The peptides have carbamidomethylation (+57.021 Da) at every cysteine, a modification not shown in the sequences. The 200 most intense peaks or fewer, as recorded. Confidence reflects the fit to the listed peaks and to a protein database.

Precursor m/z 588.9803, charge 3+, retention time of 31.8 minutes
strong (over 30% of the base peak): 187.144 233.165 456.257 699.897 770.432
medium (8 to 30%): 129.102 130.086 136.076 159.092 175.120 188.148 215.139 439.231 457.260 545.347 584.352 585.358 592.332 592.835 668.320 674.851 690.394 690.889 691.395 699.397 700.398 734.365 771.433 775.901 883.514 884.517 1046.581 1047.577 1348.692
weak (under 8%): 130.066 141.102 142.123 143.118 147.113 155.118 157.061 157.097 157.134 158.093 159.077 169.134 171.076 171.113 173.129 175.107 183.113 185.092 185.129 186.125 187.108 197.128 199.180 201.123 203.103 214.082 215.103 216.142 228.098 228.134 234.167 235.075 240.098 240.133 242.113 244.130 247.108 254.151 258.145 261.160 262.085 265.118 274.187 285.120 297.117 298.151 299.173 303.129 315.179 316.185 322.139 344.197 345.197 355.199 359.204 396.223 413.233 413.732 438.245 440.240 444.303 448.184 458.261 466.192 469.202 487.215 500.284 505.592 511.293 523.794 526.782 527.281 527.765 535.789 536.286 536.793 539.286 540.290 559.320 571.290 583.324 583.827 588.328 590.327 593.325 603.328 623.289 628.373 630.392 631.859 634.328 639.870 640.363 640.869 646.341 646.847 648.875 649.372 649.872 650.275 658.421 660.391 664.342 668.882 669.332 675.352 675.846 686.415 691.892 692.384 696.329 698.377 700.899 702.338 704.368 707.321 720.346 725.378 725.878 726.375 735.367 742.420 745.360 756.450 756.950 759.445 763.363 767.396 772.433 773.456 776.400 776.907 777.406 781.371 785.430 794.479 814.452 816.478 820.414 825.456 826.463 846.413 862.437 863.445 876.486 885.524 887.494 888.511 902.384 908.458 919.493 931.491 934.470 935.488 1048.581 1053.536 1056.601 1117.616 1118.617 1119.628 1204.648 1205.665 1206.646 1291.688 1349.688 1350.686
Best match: TLTTGSSAYLWKPPSR
Confidence: secure, 99%
Runners-up: none close
Formula: C80H125N21O24 | Monoisotopic mass: 1763.9206 Da | Mass error: -0.9 ppm | Matched intensity: 52% | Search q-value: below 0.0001 | Source protein: FYVE and coiled-coil domain-containing protein 1 (FYCO1, Q9BQS8) | Protein's organism: Homo sapiens | Observed mass: 1763.919 Da
Identified fragments: immonium Y = 136.076; int(PS-CO) = 157.097; y1-NH3 = 158.093; int(TG) = 159.077; immonium W = 159.092; int(TT-CO) = 175.107; y1 = 175.120; int(PS) = 185.092; a2 = 187.144; a2 M+1 = 188.148; b2-H2O = 197.128; int(TT) = 203.103; b2 = 215.139; b2 M+1 = 216.142; int(GSSA) = 303.129; int(LTT) = 316.185; int(SAY) = 322.139; y3 = 359.204; y4-H2O = 438.245; y4-NH3 = 439.231; y4 = 456.257; y4 M+1 = 457.260; y4 M+2 = 458.261; y8 2+ = 523.794; y5 = 584.352; y5 M+1 = 585.358; y11 2+ = 646.341; y11 2+ M+1 = 646.847; y12 2+ = 674.851; y12 2+ M+1 = 675.352; y13 2+ = 725.378; y13 2+ M+1 = 725.878; y13 2+ M+2 = 726.375; y14-NH3 2+ = 767.396; y6 = 770.432; y6 M+1 = 771.433; y6 M+2 = 772.433; y14 2+ = 775.901; y14 2+ M+1 = 776.400; y14 2+ M+2 = 776.907; y14 2+ M+3 = 777.406; y7 = 883.514; y7 M+1 = 884.517; y7 M+2 = 885.524; y8 = 1046.581; y8 M+1 = 1047.577; y8 M+2 = 1048.581; y9 = 1117.616; y9 M+1 = 1118.617; y9 M+2 = 1119.628; y10 = 1204.648; y11 = 1291.688; y12 = 1348.692; y12 M+1 = 1349.688; y12 M+2 = 1350.686

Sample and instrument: Sample source (organism): Homo sapiens. Enzymatic digestion was performed using trypsin. Precursors were fragmented using HCD; instrument: Q Exactive HF.